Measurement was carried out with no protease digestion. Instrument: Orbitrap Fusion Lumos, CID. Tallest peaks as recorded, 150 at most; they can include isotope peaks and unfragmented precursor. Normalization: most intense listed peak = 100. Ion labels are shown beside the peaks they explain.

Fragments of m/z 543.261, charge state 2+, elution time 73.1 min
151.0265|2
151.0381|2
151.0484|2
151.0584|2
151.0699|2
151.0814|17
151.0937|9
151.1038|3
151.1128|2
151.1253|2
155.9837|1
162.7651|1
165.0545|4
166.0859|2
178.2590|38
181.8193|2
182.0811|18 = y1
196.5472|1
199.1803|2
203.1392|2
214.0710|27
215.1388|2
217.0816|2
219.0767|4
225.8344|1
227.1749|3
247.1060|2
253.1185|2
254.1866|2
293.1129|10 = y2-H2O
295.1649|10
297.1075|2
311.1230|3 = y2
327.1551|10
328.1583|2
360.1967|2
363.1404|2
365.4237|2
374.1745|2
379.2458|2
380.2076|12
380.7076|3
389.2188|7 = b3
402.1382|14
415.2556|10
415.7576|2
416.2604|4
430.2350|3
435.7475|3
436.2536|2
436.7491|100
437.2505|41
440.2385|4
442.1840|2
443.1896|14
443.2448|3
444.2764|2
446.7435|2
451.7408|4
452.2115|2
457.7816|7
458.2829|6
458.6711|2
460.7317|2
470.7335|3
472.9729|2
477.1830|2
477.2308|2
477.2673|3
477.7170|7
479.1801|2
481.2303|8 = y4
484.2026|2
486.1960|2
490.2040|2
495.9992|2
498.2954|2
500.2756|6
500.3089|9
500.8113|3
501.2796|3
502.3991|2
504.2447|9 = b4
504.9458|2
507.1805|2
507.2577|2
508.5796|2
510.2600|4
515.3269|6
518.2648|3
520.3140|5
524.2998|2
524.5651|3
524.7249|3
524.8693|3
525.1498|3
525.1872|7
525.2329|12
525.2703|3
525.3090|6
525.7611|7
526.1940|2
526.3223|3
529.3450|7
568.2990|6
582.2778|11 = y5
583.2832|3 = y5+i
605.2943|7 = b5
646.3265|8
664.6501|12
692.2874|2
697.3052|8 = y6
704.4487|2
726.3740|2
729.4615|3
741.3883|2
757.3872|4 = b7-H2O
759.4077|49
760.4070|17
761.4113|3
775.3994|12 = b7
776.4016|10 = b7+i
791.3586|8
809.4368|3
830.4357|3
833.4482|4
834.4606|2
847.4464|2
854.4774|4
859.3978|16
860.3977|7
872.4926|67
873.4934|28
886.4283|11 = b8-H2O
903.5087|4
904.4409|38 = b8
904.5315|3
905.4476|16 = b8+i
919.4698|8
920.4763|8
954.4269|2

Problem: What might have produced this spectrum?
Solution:
1. FQLDTGLEY 0.99

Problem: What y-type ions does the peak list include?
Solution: y1, y2, y4, y5 and y6.

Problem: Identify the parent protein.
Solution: Breast cancer type 1 susceptibility protein (BRCA1, P38398), residues 93 to 101.